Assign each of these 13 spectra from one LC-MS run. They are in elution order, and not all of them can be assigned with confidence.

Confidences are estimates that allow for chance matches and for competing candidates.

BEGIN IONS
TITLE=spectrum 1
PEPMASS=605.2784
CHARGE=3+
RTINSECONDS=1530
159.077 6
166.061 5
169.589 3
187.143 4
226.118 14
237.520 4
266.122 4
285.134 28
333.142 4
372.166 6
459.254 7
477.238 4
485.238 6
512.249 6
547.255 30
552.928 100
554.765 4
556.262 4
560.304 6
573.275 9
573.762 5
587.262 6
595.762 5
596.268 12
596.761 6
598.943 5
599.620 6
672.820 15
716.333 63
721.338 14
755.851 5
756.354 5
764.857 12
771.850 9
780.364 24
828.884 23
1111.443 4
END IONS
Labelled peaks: {"b2": 285.134, "y12++": 672.820, "y13++": 721.338, "y14++": 764.857, "y4": 459.254, "b3": 372.166, "y5": 560.304, "y14-H2O++ 13C": 756.354, "y14-H2O++": 755.851, "precursor-H2O+++": 598.943}
Putative IDs: {"FHSPPDKDEAETPSQK picked at isotope +1": 0.85}
Mods: none
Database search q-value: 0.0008
Measured neutral mass: 1812.813 Da (M+1 peak)

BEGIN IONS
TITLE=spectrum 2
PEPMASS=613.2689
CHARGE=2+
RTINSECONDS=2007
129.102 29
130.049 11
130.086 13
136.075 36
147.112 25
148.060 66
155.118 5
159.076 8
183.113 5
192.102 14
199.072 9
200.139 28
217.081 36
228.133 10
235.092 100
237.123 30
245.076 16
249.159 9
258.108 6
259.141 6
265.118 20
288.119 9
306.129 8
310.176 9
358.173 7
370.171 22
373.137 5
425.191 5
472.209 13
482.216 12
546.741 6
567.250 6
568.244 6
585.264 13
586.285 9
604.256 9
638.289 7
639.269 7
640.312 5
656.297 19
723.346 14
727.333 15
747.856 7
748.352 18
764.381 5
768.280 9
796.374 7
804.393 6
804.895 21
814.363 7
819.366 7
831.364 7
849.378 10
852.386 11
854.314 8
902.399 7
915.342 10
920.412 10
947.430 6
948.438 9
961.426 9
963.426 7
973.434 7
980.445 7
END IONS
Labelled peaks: {"y2": 235.092, "y1": 148.060, "y2-H2O": 217.081, "Imm-Y": 136.075, "a2": 237.123, "internal-PSGQ": 370.171, "b2": 265.118, "y1-H2O": 130.049, "b9": 849.378, "b10": 920.412, "y3-H2O": 288.119, "y11": 961.426, "y3": 306.129, "internal-AS": 159.076, "b10-H2O": 902.399, "b11-H2O": 973.434, "b9-H2O": 831.364}
Putative IDs: {"YTPSGQSGAAASE": 0.85}
Mods: none
Precursor error: -2.1 ppm
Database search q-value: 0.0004
Source protein: Fructose-bisphosphate aldolase (Aldoa, A0A061IB69)
Measured neutral mass: 1224.523 Da

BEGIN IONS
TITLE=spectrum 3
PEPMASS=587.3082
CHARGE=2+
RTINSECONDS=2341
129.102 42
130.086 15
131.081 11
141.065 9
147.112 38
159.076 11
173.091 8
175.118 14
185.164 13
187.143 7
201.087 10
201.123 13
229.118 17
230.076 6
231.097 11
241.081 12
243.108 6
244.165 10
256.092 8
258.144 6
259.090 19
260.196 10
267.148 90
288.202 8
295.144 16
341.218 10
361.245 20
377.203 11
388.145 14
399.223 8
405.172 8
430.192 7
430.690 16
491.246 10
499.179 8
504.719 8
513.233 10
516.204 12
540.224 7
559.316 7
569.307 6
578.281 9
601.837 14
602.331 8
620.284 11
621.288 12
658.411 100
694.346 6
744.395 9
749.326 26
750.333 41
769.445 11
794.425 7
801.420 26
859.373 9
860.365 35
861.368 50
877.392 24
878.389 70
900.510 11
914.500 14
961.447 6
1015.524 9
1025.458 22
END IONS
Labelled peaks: {"y6": 658.411, "y1-H2O": 129.102, "y1": 147.112, "y3": 361.245, "y1-NH3": 130.086, "b4": 388.145, "b5": 516.204, "y7-NH3": 769.445, "b2": 159.076, "y8": 900.510, "a2": 131.081, "y2": 260.196, "b2-H2O": 141.065, "internal-PTVT": 399.223, "b3-H2O": 256.092, "b5-NH3": 499.179}
Putative IDs: {"ASDNQPTVTIK": 0.99}
Mods: none
Precursor error: -1.6 ppm
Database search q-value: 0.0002
Measured neutral mass: 1172.602 Da

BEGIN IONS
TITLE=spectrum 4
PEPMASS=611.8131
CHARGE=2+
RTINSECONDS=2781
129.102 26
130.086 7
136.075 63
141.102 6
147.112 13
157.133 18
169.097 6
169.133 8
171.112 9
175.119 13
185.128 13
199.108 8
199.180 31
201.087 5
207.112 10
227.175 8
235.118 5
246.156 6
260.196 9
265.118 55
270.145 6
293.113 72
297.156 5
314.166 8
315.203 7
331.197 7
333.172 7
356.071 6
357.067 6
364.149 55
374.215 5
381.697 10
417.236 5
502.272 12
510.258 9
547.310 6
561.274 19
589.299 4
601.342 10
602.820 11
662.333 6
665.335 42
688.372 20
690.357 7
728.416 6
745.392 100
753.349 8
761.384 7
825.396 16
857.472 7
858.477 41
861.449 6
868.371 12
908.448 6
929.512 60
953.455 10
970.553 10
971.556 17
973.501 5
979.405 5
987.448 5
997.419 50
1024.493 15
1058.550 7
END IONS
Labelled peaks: {"y7": 745.392, "b2": 293.113, "Imm-Y": 136.075, "y9": 929.512, "b3": 364.149, "a2": 265.118, "y8": 858.477, "y6": 688.372, "internal-AL-CO": 157.133, "internal-AL": 185.128, "y1": 175.119, "y4": 502.272, "y5": 601.342, "internal-LG": 171.112, "y10": 1058.550, "y2": 246.156, "internal-EA": 201.087, "y3": 374.215}
Putative IDs: {"YEALGSVQQAR picked at isotope +1": 0.99}
Mods: none
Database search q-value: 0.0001
Source protein: Methylthioribose-1-phosphate isomerase (Mri1, G3HCZ4)
Measured neutral mass: 1221.612 Da (M+1 peak)

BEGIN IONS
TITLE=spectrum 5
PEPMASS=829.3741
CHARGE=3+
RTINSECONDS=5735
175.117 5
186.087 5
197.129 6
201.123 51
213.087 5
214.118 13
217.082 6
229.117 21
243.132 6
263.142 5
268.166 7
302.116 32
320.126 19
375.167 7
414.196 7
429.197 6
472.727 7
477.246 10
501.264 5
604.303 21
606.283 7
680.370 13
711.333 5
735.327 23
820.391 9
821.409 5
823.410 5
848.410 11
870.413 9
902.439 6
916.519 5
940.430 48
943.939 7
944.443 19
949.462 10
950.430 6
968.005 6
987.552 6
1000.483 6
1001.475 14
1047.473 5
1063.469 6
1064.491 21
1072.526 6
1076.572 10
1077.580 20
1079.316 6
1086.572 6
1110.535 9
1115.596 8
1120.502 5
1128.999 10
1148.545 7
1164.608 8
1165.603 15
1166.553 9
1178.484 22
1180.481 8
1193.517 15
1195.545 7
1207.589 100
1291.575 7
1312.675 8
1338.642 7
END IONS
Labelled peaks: {"a2": 201.123, "y6": 735.327, "b10": 1178.484, "y9": 1064.491, "b2": 229.117, "y10": 1193.517, "y7": 848.410, "y8": 949.462, "y4": 477.246, "b11": 1291.575, "b4": 414.196, "y5": 606.283, "b9": 1063.469, "y12++": 711.333, "y9-NH3": 1047.473}
Putative IDs: {"DIANYNKEDDIEDTLEESGWK picked at isotope +2": 0.99}
Mods: none
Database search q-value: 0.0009
Source protein: Transmembrane 9 superfamily member (Tm9sf4, A0A9J7G615)
Measured neutral mass: 2485.100 Da (M+2 peak)

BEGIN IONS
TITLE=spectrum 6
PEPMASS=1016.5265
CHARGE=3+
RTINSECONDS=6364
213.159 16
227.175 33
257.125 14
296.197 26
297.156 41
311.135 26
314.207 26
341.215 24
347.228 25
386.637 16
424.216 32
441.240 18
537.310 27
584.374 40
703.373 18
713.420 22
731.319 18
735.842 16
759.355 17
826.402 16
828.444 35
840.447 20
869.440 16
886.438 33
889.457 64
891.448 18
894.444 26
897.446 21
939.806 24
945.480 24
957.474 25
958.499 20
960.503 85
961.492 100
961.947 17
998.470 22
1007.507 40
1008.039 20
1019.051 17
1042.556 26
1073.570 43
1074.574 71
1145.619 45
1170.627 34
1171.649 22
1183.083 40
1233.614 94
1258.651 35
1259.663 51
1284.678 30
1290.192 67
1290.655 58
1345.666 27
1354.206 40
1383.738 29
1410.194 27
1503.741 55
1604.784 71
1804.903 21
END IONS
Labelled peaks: {"b8-NH3": 961.492, "b8-H2O": 960.503, "internal-PAQ": 297.156, "y5": 584.374, "y7": 828.444, "y11": 1170.627, "b4-NH3": 424.216, "y12": 1284.678, "y13": 1383.738, "b5-NH3": 537.310, "b3-NH3": 311.135, "internal-VQL": 341.215, "y6": 713.420, "y16++": 840.447, "b4": 441.240, "b2": 257.125}
Putative IDs: {"QQAILYNFSSTNPAQVNGATIDEPVQLK picked at isotope +1": 0.80, "QQAILYNFSSTN(deam)PAQVNGATIDEPVQLK": 0.05}
Measured neutral mass: 3046.558 Da (M+1 peak)

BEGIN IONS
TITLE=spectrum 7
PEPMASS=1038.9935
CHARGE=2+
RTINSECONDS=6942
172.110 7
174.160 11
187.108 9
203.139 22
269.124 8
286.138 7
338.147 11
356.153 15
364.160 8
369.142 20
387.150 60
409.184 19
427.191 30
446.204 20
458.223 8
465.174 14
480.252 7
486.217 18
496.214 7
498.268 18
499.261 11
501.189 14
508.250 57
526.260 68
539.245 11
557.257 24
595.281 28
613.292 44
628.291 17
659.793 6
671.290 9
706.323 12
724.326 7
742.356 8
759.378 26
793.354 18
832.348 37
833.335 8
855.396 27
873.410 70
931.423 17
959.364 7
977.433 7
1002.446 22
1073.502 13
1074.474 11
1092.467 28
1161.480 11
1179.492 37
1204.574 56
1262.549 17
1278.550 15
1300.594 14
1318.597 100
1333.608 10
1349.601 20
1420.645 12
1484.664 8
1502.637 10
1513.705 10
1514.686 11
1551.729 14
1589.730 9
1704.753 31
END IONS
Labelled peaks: {"b14": 1318.597, "b10": 873.410, "b7": 526.260, "internal-PSSD": 387.150, "b7-H2O": 508.250, "b13": 1204.574, "b8": 613.292, "b18": 1704.753, "b6": 427.191, "b8-H2O": 595.281, "b10-H2O": 855.396, "y8": 759.378, "internal-PSSDVA": 557.257, "y2": 203.139, "internal-PSFN": 446.204, "b6-H2O": 409.184, "a7": 498.268, "internal-PSSDV": 486.217, "b5": 356.153, "b14-H2O": 1300.594, "y15": 1551.729, "internal-PYPSFN": 706.323, "b5-H2O": 338.147, "b17": 1589.730, "internal-VS": 187.108, "b4": 269.124, "b16-H2O": 1484.664, "internal-DVA": 286.138}
Putative IDs: {"GGPGSAVSPYPSFNPSSDVAAL": 0.99}
Mods: none
Precursor error: -3.6 ppm
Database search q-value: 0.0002
Measured neutral mass: 2075.972 Da

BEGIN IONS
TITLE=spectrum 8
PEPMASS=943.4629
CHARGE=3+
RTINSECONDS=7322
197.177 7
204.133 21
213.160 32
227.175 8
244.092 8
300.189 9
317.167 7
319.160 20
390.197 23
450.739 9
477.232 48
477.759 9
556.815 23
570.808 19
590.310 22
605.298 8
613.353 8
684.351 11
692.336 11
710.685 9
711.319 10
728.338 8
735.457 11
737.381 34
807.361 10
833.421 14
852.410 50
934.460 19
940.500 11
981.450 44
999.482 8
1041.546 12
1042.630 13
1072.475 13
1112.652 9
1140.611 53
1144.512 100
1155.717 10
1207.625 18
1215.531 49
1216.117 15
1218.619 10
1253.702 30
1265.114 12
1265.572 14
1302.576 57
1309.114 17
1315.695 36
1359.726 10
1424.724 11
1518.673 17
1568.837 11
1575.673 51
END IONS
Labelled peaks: {"y10": 1144.512, "y12": 1302.576, "b10": 1140.611, "y15": 1575.673, "y8": 852.410, "y11": 1215.531, "y5": 477.232, "y9": 981.450, "y7": 737.381, "b2": 213.160, "b11": 1253.702, "y4": 390.197, "y6": 590.310, "y2": 204.133, "y3": 319.160, "b10++": 570.808, "y14": 1518.673, "y23-H3PO4++": 1216.117, "b7": 833.421, "b10-H3PO4": 1042.630, "y23++": 1265.114, "b7-H3PO4": 735.457, "b11-H3PO4": 1155.717, "b3": 300.189, "internal-ADG": 244.092, "internal-LI": 227.175}
Putative IDs: {"VLSPLRS(ph)PPLIGSESAYEDFLSADGK": 0.80, "VLS(ph)PLRSPPLIGSESAYEDFLSADGK": 0.10}
Measured neutral mass: 2827.367 Da

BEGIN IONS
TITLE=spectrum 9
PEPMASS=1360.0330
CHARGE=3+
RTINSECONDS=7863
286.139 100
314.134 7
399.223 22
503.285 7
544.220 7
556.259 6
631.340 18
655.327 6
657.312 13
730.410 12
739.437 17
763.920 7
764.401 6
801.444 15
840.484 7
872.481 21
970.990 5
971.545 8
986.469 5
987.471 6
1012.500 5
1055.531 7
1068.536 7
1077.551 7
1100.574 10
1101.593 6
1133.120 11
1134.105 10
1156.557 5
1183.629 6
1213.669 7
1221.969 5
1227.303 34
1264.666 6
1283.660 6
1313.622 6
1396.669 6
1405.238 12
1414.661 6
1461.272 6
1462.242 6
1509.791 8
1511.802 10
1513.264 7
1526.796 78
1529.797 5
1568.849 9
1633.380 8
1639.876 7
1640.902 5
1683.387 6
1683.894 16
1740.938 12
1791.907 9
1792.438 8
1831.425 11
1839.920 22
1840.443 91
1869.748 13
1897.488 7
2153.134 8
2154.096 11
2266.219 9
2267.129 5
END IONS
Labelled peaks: {"b3": 286.139, "y34++": 1840.443, "y14": 1526.796, "b4": 399.223, "y8": 872.481, "y5": 631.340, "y31++": 1683.894, "y7": 801.444, "internal-PSETEL": 657.312, "y16": 1740.938, "y6": 730.410, "y26++": 1405.238, "y21++": 1133.120, "y34-H2O++": 1831.425, "y10": 1100.574, "y33++": 1791.907, "y29++": 1568.849, "y9": 971.545, "y14-NH3": 1509.791, "y30++": 1633.380, "y14++": 763.920, "internal-PSETE": 544.220, "internal-PSE": 314.134, "y4": 503.285, "b10": 1055.531, "y11": 1213.669, "y15": 1639.876, "y22++": 1183.629, "internal-PSELEV": 655.327, "internal-PSELE": 556.259, "b11": 1156.557}
Putative IDs: {"DAVLPSETELTLDNN(deam)VTPAKDITLPSELEVAAVQIENK": 0.45, "DAVLPSETELTLDN(deam)NVTPAKDITLPSELEVAAVQIENK": 0.45}
Measured neutral mass: 4077.077 Da

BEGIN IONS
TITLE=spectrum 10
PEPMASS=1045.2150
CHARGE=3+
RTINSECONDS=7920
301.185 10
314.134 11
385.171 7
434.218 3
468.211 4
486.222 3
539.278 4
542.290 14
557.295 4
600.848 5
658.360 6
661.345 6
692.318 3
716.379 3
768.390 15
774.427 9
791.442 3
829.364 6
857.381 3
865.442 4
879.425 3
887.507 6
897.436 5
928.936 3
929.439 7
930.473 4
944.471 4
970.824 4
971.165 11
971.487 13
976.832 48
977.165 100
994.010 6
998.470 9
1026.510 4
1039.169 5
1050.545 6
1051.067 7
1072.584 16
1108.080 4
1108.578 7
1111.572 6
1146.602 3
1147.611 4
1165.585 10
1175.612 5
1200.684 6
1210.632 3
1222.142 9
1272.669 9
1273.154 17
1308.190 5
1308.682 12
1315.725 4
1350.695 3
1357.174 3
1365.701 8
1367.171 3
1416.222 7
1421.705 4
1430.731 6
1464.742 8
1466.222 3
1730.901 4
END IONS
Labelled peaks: {"y8": 768.390, "y6": 542.290, "y3": 301.185, "y10": 998.470, "y11": 1111.572, "y9": 897.436, "b5": 557.295, "b5-H2O": 539.278, "y20++": 1026.510, "y14-NH3": 1421.705, "y12": 1210.632, "y9-H2O": 879.425}
Putative IDs: {"EVLNTPLLTVQEGAVEDLVLTEPEPGSPGK picked at isotope +2": 0.90}
Mods: none
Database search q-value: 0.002
Measured neutral mass: 3132.623 Da (M+2 peak)

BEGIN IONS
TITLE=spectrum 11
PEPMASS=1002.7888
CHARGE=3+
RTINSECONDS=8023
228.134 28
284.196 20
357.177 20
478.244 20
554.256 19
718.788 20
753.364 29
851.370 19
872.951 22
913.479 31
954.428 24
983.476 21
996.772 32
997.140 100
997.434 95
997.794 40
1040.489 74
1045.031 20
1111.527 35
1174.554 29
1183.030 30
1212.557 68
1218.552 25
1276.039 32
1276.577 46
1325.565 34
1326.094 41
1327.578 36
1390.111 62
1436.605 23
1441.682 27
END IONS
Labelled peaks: {"y9": 1040.489, "y11": 1212.557, "y24++": 1390.111, "y12": 1327.578, "y10": 1111.527, "precursor-H2O+++": 996.772, "y20++": 1183.030, "y6": 753.364, "b2": 228.134, "y21++": 1218.552, "b12-NH3": 1436.605, "y8": 983.476, "y4": 478.244, "b3": 357.177, "b5-NH3": 554.256}
Putative IDs: {"QVEVDAQQC(cam)MLEILDTAGTEQFTAMR + a sodium ion in place of a proton (+21.982 Da) (site open)": 0.40}
Measured neutral mass: 3005.345 Da

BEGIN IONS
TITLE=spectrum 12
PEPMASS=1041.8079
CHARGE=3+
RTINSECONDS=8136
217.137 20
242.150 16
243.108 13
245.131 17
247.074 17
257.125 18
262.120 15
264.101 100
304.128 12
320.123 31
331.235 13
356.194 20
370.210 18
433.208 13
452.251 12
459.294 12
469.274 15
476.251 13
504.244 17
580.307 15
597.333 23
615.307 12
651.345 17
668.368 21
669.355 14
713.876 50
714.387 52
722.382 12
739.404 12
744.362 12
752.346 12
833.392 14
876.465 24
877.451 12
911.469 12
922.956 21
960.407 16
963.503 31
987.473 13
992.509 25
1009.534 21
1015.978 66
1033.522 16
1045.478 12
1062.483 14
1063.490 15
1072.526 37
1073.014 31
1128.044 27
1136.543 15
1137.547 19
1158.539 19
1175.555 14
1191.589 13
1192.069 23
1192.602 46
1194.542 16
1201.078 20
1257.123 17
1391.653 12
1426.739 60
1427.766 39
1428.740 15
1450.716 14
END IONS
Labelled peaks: {"y2": 264.101, "b3": 320.123, "b11-NH3": 1158.539, "b5": 504.244, "y2-NH3": 247.074, "b11": 1175.555, "b4": 433.208, "a5": 476.251}
Putative IDs: {"GDFLASLENDIKPAFGTNQEDYASYIMN": 0.90}
Mods: none
Precursor error: -5.1 ppm
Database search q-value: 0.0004
Source protein: Vesicle-fusing ATPase (NSF, P18708)
Measured neutral mass: 3122.402 Da

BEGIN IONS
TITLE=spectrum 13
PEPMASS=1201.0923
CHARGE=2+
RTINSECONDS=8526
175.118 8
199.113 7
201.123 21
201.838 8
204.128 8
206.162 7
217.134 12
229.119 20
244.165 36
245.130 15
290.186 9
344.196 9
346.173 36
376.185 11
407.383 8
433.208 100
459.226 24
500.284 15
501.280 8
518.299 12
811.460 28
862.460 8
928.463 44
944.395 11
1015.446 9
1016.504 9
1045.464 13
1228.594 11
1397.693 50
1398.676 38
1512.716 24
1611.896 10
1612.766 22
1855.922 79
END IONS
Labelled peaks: {"b4": 433.208, "y16": 1855.922, "y12": 1397.693, "y16++": 928.463, "y2": 244.165, "y7": 811.460, "y13": 1512.716, "internal-PFVD": 459.226, "a2": 201.123, "b2": 229.119, "internal-PF": 245.130, "internal-PF-CO": 217.134, "b3": 376.185, "internal-PFV": 344.196}
Putative IDs: {"DIFGIPFVDPDSWTPEEVIPK": 0.90}
Mods: none
Precursor error: -7.9 ppm
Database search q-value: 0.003
Measured neutral mass: 2400.170 Da

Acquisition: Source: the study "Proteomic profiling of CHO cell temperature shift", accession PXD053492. Organism(s): Cricetulus griseus. The peptides result from digestion with trypsin. MS instrument: Orbitrap Eclipse | fragmentation: HCD.